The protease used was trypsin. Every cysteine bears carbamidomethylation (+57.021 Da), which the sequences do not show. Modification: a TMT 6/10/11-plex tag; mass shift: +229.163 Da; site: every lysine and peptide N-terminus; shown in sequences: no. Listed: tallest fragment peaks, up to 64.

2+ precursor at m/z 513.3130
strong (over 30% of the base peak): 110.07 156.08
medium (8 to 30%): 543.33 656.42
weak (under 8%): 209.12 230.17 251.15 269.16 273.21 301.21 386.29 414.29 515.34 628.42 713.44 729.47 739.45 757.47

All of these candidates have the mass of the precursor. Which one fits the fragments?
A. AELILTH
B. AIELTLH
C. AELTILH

Pick B, AIELTLH. Matching b and y ions: 4 for A, 7 for B and 5 for C.

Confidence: almost certain
Matched peaks: 110.07 is imm. H; 156.08 is y1; 230.17 is cleaved tag; 251.15 is y2-18; 269.16 is y2; 273.21 is a1; 301.21 is b1; 386.29 is a2; 414.29 is b2; 515.34 is a3; 543.33 is b3; 628.42 is a4; 656.42 is b4; 729.47 is a5; 739.45 is b5-18; 757.47 is b5